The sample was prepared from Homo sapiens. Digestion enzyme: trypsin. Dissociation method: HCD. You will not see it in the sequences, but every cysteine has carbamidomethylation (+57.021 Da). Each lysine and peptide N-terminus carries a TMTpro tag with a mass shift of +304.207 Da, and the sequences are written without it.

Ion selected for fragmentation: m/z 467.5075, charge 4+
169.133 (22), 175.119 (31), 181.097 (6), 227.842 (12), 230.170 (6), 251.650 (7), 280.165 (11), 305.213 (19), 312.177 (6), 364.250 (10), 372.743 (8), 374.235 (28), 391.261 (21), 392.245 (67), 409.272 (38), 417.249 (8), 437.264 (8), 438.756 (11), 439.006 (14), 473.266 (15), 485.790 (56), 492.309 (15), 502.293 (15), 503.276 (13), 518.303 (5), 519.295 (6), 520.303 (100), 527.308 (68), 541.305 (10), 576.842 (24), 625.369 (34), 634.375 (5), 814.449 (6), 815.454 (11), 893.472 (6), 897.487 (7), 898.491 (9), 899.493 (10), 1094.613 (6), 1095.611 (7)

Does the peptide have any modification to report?
Yes, it bears phosphorylation on T5.

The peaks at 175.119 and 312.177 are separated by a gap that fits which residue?
The step is 137.058; histidine (H) has residue mass 137.059 and matches it.

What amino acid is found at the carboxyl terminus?
R (arginine).

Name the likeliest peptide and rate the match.
1. SQPVT(+79.97)PEKHR 99%

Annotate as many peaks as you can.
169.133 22 ?
175.119 31 y1
181.097 6 ?
227.842 12 ?
230.170 6 ?
251.650 7 ?
280.165 11 ?
305.213 19 cleaved tag
312.177 6 y2
364.250 10 a1
372.743 8 y3^2
374.235 28 ?
391.261 21 ?
392.245 67 b1
409.272 38 ?
417.249 8 ?
437.264 8 y4^2
438.756 11 ?
439.006 14 ?
473.266 15 ?
485.790 56 y5^2
492.309 15 a2
502.293 15 b2-H2O
503.276 13 b2-NH3
518.303 5 ?
519.295 6 ?
520.303 100 b2
527.308 68 y6-H3PO4^2
541.305 10 ?
576.842 24 y7-H3PO4^2
625.369 34 y8-H3PO4^2
634.375 5 ?
814.449 6 ?
815.454 11 ?
893.472 6 ?
897.487 7 ?
898.491 9 ?
899.493 10 ?
1094.613 6 ?
1095.611 7 ?

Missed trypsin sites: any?
1 in total, after K8.

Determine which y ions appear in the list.
y1, y2, y3, y4 and y5.

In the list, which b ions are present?
b1 and b2.

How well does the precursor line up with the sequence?
With a calculated m/z of 467.5075, the error comes to -0.1 ppm.